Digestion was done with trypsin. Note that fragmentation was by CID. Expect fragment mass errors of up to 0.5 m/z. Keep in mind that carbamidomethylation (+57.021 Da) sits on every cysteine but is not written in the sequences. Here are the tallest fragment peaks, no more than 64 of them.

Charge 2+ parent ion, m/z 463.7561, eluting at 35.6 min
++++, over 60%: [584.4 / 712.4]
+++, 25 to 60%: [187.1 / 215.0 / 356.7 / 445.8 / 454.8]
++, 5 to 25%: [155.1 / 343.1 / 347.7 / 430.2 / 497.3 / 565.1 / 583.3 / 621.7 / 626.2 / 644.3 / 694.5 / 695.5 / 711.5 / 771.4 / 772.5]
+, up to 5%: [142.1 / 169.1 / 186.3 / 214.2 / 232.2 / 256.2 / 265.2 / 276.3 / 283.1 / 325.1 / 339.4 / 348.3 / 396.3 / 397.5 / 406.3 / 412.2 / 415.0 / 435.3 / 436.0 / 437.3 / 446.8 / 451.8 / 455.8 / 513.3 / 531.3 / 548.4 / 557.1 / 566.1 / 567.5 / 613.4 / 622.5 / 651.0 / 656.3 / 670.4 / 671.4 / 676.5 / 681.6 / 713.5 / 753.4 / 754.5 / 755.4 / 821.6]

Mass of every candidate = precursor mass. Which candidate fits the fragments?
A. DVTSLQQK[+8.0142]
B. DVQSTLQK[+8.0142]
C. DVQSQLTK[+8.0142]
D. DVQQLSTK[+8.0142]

Answer B: DVQSTLQK[+8.0142]. Tally of matched b and y ions: 8 for A, 14 for B, 12 for C and 11 for D.

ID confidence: 99%
Assignments: 155.1 = y1; 283.1 = y2; 396.3 = y3; 497.3 = y4; 584.4 = y5; 712.4 = y6; 356.7 = y6++; 406.3 = y7++; 215.0 = b2; 343.1 = b3; 430.2 = b4; 644.3 = b6; 772.5 = b7; 695.5 = y6-NH3; 347.7 = y6-H2O++; 325.1 = b3-H2O; 513.3 = b5-H2O; 626.2 = b6-H2O; 754.5 = b7-H2O; 187.1 = a2; 454.8 = precursor-H2O++; 397.5 = y3 iso1; 713.5 = y6 iso1